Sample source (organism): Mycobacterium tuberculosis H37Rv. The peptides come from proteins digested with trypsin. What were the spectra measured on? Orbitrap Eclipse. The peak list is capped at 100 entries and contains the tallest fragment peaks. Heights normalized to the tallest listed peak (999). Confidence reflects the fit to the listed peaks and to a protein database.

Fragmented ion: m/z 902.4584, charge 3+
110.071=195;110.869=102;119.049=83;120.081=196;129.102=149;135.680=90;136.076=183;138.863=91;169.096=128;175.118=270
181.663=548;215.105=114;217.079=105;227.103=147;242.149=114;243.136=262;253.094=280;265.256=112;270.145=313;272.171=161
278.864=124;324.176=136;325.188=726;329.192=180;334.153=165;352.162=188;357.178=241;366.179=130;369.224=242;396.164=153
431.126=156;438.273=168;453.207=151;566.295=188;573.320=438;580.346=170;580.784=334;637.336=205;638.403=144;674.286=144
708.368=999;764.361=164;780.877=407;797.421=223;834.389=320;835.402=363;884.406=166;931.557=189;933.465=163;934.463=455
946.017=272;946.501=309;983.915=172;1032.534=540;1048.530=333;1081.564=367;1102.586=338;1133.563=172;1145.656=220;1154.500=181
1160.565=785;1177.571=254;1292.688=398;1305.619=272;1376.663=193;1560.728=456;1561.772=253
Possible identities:
1. HDVTIAAPLNLPATMPEHASELYSK: fairly confident
Molecular formula: C120H189N31O38S
Calculated monoisotopic mass: 2704.3531 Da
Matched intensity: 43%
Protein: NAD(P) transhydrogenase subunit alpha part 1 (pntAa, P96832)
Neutral mass: 2704.353 Da
Identified fragments: 110.07 -> immonium H; 129.10 -> y(1)-H2O; 136.08 -> immonium Y; 253.09 -> b(2); 270.15 -> internal PAT; 325.19 -> internal PLN; 334.15 -> b(3)-H2O; 352.16 -> b(3); 438.27 -> internal PLNL; 453.21 -> b(4); 566.30 -> b(5); 573.32 -> b(11)^2+; 580.78 -> y(10)^2+; 637.34 -> b(6); 708.37 -> b(7); 780.88 -> y(14)^2+; 934.46 -> y(8); 1032.53 -> b(10); 1160.57 -> y(10); 1560.73 -> y(14)